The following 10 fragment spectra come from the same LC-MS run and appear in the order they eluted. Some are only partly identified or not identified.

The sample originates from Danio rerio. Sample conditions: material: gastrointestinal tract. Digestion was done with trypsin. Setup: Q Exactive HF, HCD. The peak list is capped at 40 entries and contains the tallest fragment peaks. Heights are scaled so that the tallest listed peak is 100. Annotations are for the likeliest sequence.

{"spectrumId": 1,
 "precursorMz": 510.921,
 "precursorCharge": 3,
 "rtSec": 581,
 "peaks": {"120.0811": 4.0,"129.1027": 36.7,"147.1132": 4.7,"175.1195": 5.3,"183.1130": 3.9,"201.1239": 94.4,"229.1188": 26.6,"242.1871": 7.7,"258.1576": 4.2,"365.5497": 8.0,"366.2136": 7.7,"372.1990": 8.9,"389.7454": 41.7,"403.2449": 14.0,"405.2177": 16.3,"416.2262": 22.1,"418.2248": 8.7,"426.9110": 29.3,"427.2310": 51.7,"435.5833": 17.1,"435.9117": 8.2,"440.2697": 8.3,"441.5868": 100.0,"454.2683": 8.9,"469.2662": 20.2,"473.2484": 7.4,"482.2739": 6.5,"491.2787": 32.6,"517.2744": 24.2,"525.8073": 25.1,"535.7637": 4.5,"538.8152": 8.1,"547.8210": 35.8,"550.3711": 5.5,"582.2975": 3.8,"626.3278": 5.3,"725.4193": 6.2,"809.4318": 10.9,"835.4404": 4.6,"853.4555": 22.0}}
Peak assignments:
m/z 147.1132: y1
m/z 535.7637: y9++
m/z 129.1027: y1-H2O
Match: TM[Oxidation]VIHEKEDDLGK
Conf.: 0.55

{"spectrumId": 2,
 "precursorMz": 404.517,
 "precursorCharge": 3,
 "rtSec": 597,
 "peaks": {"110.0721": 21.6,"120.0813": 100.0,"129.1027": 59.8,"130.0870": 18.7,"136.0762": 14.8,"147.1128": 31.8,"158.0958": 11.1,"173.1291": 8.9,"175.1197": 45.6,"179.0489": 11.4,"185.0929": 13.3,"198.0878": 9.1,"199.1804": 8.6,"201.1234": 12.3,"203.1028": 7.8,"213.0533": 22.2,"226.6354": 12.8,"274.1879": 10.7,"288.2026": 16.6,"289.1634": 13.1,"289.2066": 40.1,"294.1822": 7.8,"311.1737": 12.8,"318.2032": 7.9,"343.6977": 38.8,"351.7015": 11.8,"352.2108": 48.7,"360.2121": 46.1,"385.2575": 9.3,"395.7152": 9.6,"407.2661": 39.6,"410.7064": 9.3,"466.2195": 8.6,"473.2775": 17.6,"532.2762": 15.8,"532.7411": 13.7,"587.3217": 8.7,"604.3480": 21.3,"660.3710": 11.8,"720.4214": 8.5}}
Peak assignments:
m/z 175.1197: y1
m/z 274.1879: y2
m/z 532.2762: y4
m/z 660.3710: y5
m/z 410.7064: y6++
m/z 532.7411: y8++
m/z 158.0958: y1-NH3
m/z 466.2195: y7-H2O++
m/z 120.0813: imm(F)
Match: FDEC[Carbamidomethyl]KEEVR
Conf.: 0.99
Mods: carbamidomethylation on C4; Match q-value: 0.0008; From protein: Ran-specific GTPase-activating protein (ranbp1, Q6NWK3); Position in protein: 155-163

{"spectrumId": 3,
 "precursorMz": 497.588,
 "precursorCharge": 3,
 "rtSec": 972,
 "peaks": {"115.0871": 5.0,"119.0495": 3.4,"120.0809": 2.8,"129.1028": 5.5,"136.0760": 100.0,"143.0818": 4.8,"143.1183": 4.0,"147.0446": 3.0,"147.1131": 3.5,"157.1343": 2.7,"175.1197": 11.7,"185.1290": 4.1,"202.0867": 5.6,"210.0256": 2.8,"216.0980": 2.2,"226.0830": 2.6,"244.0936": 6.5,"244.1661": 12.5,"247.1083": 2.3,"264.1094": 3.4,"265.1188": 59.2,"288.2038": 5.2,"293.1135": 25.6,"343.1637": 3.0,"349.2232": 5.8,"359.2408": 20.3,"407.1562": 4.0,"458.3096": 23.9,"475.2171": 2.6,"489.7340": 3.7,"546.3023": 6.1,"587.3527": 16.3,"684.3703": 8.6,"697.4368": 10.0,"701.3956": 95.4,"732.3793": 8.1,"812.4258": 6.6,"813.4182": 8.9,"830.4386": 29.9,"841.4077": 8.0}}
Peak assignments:
m/z 147.1131: y1
m/z 244.1661: y2
m/z 143.0818: b2
m/z 343.1637: b4
m/z 684.3703: b7
m/z 129.1028: y1-H2O
m/z 115.0871: a2
m/z 136.0760: imm(Y)
Match: AAAEVNKDYGLDPK
Conf.: 0.90
Mods: none; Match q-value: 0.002; From protein: Fumarate hydratase, mitochondrial (fh, Q7SX99); Position in protein: 101-114

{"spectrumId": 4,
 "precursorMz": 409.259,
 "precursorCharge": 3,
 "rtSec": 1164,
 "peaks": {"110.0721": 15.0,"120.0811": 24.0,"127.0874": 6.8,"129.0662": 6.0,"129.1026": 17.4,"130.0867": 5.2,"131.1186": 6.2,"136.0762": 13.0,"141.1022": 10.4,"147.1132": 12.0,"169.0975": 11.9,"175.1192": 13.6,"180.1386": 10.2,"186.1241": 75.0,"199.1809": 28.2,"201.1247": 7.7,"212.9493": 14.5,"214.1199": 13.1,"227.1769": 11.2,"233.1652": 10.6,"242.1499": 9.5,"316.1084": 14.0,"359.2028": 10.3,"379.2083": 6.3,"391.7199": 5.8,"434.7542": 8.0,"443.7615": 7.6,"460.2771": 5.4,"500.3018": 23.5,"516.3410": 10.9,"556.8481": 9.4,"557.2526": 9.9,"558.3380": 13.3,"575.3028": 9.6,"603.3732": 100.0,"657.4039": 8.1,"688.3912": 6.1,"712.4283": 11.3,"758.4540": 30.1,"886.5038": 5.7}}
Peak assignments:
m/z 175.1192: y1
m/z 359.2028: y3
m/z 558.3380: y5
m/z 657.4039: y6
m/z 758.4540: y7
m/z 886.5038: y8
m/z 443.7615: y8++
m/z 500.3018: y9++
m/z 556.8481: y10++
m/z 227.1769: b2
m/z 434.7542: y8-H2O++
m/z 199.1809: a2
Match: ILLQTVAKPSR
Conf.: 0.99
Mods: none; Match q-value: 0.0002

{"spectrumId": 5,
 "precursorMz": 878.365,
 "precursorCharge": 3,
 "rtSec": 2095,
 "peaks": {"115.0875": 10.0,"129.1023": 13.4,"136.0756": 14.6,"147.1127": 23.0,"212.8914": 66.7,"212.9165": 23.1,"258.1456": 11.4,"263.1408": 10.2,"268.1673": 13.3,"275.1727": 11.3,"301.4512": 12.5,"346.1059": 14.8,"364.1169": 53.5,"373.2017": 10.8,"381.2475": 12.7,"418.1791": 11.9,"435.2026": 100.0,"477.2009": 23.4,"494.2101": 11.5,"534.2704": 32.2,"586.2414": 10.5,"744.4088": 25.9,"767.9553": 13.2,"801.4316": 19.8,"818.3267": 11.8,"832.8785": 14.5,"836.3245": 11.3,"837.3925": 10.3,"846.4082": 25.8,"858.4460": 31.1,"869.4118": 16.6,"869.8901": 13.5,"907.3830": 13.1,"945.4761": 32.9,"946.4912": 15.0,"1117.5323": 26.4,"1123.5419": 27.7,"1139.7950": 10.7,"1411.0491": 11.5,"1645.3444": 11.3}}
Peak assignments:
m/z 147.1127: y1
m/z 275.1727: y2
m/z 435.2026: y3
m/z 534.2704: y4
m/z 744.4088: y6
m/z 801.4316: y7
m/z 858.4460: y8
m/z 945.4761: y9
m/z 1117.5323: y11
m/z 364.1169: b3
m/z 477.2009: b4
m/z 836.3245: b8
m/z 129.1023: y1-H2O
m/z 258.1456: y2-NH3
m/z 418.1791: y3-NH3
m/z 346.1059: b3-H2O
m/z 818.3267: b8-H2O
m/z 268.1673: internal GPL
Match: DTM[Oxidation]IC[Carbamidomethyl]AGAAGASSC[Carbamidomethyl]M[Oxidation]GDSGGPLVC[Carbamidomethyl]QK
Conf.: 0.90
Mods: oxidation on M3, carbamidomethylation on C5, carbamidomethylation on C14, oxidation on M15 and carbamidomethylation on C24; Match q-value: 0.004; From protein: chymotrypsin (ctrb.3, Q561U4); Position in protein: 198-223

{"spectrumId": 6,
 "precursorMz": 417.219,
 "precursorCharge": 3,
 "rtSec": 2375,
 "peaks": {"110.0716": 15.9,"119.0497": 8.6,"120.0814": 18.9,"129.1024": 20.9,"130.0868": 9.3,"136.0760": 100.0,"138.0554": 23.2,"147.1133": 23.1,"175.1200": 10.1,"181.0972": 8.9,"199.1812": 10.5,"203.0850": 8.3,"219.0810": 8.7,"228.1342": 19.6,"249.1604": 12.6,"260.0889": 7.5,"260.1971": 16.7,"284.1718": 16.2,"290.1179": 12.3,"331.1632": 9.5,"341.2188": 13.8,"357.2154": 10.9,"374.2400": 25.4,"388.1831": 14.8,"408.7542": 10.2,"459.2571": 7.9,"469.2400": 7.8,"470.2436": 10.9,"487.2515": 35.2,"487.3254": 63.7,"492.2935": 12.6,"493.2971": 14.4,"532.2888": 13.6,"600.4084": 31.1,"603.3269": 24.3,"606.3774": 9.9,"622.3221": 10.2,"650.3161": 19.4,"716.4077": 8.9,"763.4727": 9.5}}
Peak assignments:
m/z 147.1133: y1
m/z 284.1718: y2
m/z 532.2888: y4
m/z 603.3269: y5
m/z 716.4077: y6
m/z 219.0810: b2
m/z 290.1179: b3
m/z 129.1024: y1-H2O
m/z 130.0868: y1-NH3
m/z 470.2436: b5-CH4SO
m/z 110.0716: imm(H)
m/z 120.0814: imm(F)
Match: AM[Oxidation]AMLIATFHK
Conf.: 0.90
Lower-ranked matches: AMAM[Oxidation]LIATFHK, probability 0.10
The doubt is over which residue is modified.
Mods: oxidation on M2; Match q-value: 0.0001
Probable second peptide in the scan: KSDGVYIINLK, charge 3, m/z 417.24; its peaks: y2 260.1971, b3 331.1632, y3 374.2400, b4 388.1831, b5 487.2515, y4 487.3254, y5 600.4084, b6 650.3161, y6 763.4727

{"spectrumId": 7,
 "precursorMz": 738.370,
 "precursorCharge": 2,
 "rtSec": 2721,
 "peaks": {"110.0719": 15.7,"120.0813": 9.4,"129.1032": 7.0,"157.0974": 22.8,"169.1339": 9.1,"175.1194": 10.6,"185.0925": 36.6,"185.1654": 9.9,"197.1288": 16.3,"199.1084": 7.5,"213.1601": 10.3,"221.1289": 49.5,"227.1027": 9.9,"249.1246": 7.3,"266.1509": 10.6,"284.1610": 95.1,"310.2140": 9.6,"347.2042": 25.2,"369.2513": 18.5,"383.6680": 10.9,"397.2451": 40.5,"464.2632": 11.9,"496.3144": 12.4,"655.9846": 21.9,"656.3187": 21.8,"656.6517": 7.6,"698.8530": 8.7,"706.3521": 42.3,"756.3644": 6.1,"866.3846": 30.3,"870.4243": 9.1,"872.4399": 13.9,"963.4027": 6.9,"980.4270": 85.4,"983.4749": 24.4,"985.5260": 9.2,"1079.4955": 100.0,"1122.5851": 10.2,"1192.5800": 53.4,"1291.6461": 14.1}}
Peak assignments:
m/z 175.1194: y1
m/z 347.2042: y3
m/z 706.3521: y6
m/z 866.3846: y7
m/z 980.4270: y8
m/z 1079.4955: y9
m/z 1192.5800: y10
m/z 1291.6461: y11
m/z 185.0925: b2
m/z 284.1610: b3
m/z 397.2451: b4
m/z 496.3144: b5
m/z 963.4027: y8-NH3
m/z 266.1509: b3-H2O
m/z 157.0974: a2
m/z 369.2513: a4
m/z 169.1339: internal PV-CO
m/z 185.1654: internal VI-CO
m/z 197.1288: internal PV
m/z 213.1601: internal VI
m/z 310.2140: internal PVI
m/z 120.0813: imm(F)
Match: SPVIVNC[Carbamidomethyl]PFDATR
Conf.: 0.99
Mods: carbamidomethylation on C7; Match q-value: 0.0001; From protein: Keratinocyte-associated protein 3 (krtcap3, E7EZ14); Position in protein: 138-150
Probable second peptide in the scan: TFPELDDHHHLGHVDAAFR, charge 3, m/z 738.69; its peaks: b2 249.1246, y4 464.2632, y8 872.4399, y9 985.5260, y10 1122.5851

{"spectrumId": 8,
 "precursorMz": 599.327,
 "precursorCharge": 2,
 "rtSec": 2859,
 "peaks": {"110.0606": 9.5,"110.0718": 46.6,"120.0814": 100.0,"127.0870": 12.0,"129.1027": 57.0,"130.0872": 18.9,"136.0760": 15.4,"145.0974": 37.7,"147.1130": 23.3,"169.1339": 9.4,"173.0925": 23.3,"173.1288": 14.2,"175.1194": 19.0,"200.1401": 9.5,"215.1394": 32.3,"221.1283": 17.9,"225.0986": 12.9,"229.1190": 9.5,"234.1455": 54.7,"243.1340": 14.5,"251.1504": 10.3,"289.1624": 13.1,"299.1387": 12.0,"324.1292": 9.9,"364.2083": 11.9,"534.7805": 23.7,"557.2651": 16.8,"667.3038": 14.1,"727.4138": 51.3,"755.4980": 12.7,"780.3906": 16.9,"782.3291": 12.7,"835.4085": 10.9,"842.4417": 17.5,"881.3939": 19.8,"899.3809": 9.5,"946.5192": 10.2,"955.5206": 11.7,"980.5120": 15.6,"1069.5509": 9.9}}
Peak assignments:
m/z 175.1194: y1
m/z 727.4138: y6
m/z 364.2083: y6++
m/z 842.4417: y7
m/z 955.5206: y8
m/z 243.1340: b2
m/z 215.1394: a2
Match: ELLDPVIQDR
Conf.: 0.90
Mods: none; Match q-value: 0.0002; From protein: creatine kinase (ckba, A0A8M6Z2B4); Position in protein: 88-97

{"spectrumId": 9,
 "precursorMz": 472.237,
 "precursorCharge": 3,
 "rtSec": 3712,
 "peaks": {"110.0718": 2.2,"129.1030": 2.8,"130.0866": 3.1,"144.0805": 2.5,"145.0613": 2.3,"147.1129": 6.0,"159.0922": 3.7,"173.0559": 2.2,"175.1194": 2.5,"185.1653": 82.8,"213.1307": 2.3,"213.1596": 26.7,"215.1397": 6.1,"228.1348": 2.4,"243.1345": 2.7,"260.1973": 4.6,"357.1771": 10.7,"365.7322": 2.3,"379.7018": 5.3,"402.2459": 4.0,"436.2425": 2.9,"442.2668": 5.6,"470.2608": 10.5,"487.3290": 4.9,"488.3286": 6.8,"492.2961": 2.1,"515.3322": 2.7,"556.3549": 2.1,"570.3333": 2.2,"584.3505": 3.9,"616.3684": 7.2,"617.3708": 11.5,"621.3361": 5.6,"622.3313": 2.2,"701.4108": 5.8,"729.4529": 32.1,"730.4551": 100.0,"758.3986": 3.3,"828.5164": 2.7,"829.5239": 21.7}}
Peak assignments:
m/z 175.1194: y1
m/z 492.2961: y4
m/z 621.3361: y5
m/z 758.3986: y6
m/z 379.7018: y6++
m/z 436.2425: y7++
m/z 173.0559: b2
m/z 145.0613: a2
m/z 110.0718: imm(H)
Match: DGEELLHEVAFR
Conf.: 0.90
Mods: none; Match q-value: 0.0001; From protein: ADP-ribosylarginine hydrolase (adprh, Q6DBR3); Position in protein: 78-89

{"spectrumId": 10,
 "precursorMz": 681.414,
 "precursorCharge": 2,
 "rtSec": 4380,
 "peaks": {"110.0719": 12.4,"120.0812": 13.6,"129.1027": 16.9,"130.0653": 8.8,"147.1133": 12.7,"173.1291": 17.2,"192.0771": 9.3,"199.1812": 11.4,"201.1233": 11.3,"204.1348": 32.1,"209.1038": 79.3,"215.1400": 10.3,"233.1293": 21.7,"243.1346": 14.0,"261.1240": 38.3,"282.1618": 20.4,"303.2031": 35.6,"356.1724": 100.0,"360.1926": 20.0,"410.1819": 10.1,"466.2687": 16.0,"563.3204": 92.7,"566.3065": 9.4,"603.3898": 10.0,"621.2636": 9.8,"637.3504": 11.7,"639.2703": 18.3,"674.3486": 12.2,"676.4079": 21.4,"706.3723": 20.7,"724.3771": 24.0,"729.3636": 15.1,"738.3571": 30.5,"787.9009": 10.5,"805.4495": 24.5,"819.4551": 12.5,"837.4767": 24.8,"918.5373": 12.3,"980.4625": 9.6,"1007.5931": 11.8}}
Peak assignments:
m/z 147.1133: y1
m/z 603.3898: y5
m/z 837.4767: y7
m/z 1007.5931: y9
m/z 129.1027: y1-H2O
m/z 918.5373: y8-H2O
m/z 199.1812: a2
m/z 120.0812: imm(F)
Match: ILQAVSFPFLVK
Conf.: 0.90
Mods: none; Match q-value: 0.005; From protein: Protein kinase, cAMP-dependent, catalytic, beta a isoform X1 (prkacba, A0AC58GPM4); Position in protein: 209-220